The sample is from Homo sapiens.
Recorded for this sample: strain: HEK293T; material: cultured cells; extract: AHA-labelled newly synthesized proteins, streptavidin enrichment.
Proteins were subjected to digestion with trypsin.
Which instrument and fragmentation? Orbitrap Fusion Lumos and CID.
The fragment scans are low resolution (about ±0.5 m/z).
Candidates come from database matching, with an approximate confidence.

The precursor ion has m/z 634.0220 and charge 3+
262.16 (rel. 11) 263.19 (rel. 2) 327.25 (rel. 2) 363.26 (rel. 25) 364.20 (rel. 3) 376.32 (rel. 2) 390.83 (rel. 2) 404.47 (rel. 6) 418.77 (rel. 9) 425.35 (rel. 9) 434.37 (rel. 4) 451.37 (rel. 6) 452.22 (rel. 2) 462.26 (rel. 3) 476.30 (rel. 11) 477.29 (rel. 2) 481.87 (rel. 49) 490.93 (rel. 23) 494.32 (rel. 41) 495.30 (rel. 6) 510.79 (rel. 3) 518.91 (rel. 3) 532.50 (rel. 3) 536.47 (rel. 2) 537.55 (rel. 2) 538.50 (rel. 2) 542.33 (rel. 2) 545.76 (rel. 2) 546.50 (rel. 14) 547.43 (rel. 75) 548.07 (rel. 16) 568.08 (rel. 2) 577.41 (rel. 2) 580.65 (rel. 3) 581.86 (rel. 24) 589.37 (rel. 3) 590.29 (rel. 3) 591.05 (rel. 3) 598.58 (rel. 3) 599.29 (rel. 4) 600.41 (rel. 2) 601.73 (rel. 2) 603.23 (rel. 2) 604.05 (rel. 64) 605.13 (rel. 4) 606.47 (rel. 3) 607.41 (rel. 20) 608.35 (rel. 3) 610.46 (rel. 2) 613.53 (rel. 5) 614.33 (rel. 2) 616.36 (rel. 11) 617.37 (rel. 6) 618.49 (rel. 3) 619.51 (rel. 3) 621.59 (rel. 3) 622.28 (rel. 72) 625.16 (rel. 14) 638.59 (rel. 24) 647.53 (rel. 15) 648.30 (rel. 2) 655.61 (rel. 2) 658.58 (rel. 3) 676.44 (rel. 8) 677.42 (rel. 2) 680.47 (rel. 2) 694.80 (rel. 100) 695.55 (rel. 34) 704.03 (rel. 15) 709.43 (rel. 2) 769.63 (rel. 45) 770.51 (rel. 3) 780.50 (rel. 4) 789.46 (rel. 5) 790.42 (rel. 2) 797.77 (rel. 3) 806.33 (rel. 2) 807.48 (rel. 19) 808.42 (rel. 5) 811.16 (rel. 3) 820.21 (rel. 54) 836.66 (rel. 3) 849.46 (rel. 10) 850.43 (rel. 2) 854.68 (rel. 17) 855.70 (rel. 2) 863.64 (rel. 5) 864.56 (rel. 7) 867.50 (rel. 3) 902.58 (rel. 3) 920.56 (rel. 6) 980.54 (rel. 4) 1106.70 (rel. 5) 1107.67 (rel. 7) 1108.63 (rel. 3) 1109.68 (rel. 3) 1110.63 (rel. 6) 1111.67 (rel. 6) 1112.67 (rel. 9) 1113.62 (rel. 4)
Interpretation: [+304.2071]-FADAASLLLSLMTSR
Confidence: 99%
Molecular formula: C78[13C]7H143N19[15N]2O25S; Calculated monoisotopic mass: 1899.0460 Da; Precursor mass error: -1.0 ppm; Matched intensity: 53%; Bonds covered: 10 of 14; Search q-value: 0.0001; Protein's organism: Homo sapiens; Precursor neutral mass: 1899.044 Da
What each peak is: 262.16: y2, 363.26: y3, 364.20: y3 M+1, 404.47: y7++, 476.30: y4-H2O, 481.87: b7-H2O++, 490.93: b7++, 494.32: y4, 547.43: b8++, 589.37: y5-H2O, 604.05: b9++, 607.41: y5, 608.35: y5 M+1, 638.59: b10-H2O++ or b3, 647.53: b10++, 676.44: y6-H2O, 704.03: b11++, 709.43: b4, 769.63: b12++, 780.50: b5, 807.48: y7, 808.42: y7 M+1, 820.21: b13++, 849.46: b6-H2O, 850.43: b6-H2O M+1, 854.68: b14-H2O++, 867.50: b6, 920.56: y8, 980.54: b7